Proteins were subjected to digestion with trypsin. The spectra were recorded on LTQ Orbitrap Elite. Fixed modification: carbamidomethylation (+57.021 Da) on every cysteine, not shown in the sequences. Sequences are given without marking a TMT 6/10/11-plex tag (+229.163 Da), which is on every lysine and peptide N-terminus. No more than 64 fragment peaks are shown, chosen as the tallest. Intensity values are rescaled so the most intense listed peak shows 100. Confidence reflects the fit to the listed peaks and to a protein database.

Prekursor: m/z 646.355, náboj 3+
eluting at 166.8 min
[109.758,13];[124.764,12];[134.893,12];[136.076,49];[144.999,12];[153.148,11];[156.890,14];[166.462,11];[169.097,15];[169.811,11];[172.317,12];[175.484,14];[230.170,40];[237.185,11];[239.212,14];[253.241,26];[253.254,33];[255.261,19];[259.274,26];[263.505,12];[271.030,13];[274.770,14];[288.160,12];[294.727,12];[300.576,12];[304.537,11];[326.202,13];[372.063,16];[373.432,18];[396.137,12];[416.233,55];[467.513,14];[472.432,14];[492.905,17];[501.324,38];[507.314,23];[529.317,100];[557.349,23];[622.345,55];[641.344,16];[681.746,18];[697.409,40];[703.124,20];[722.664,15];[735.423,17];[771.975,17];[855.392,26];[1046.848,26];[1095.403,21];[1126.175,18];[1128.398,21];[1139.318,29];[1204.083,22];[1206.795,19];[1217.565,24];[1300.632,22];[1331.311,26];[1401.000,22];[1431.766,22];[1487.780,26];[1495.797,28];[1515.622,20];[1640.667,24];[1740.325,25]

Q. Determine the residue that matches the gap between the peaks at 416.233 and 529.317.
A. The gap comes to 113.084. The residue that fits is leucine or isoleucine (L/I), residue mass 113.084.

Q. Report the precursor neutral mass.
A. 1936.043 Da, the result of (m/z minus 1.00728) times 3.

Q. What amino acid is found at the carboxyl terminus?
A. M, methionine.

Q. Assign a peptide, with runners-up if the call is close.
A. EGIPALDNYLDKM (98%)

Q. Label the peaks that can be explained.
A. 529.317 -> b3, 416.233 -> b2, 622.345 -> y3, 136.076 -> immonium Y, 697.409 -> b5, 230.170 -> intact tag, 501.324 -> a3, 507.314 -> y2, 735.423 -> y4